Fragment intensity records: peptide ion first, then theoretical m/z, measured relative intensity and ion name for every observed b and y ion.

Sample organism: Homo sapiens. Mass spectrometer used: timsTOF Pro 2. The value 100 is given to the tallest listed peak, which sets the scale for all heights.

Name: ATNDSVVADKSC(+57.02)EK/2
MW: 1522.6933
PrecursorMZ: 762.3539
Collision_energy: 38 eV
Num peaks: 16
287.135 29 b3
402.162 100 b4
436.186 28 y3
489.194 18 b5
523.218 96 y4
588.262 47 b6
651.313 65 y5
766.340 54 y6
837.377 97 y7
936.445 48 y8
1035.514 8 y9
1088.522 9 b11
1122.546 19 y10
1237.573 10 y11
1248.552 23 b12
1351.616 18 y12

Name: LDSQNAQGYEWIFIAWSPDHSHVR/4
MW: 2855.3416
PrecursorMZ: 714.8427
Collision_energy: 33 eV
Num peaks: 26
274.187 14 y2
424.212 52 y7++
444.209 7 b4
467.728 73 y8++
498.278 23 y4
558.252 14 b5
560.768 56 y9++
596.286 100 y10++
629.289 39 b6
635.337 15 y5
652.828 20 y11++
726.363 51 y12++
750.364 36 y6
757.348 18 b7
782.905 18 y13++
814.369 37 b8
847.417 52 y7
875.944 37 y14++
934.449 30 y8
977.432 39 b9
1106.475 61 b10
1120.528 45 y9
1191.565 36 y10
1292.554 6 b11
1405.638 16 b12
1451.718 19 y12

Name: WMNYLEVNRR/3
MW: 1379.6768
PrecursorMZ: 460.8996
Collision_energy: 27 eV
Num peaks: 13
272.669 38 y4++
318.127 15 b2
331.220 29 y2
337.191 100 y5++
393.733 15 y6++
445.263 12 y3
475.264 50 y7++
532.286 45 y8++
544.331 5 y4
597.806 75 y9++
603.790 36 b9++
673.374 21 y5
786.458 5 y6

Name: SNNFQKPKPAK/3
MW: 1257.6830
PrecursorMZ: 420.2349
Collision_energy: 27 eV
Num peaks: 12
202.082 10 b2
315.203 85 y3
443.298 31 y4
463.194 24 b4
472.290 100 y8++
529.311 53 y9++
540.350 88 y5
586.333 41 y10++
591.252 31 b5
668.445 37 y6
796.504 20 y7
943.572 17 y8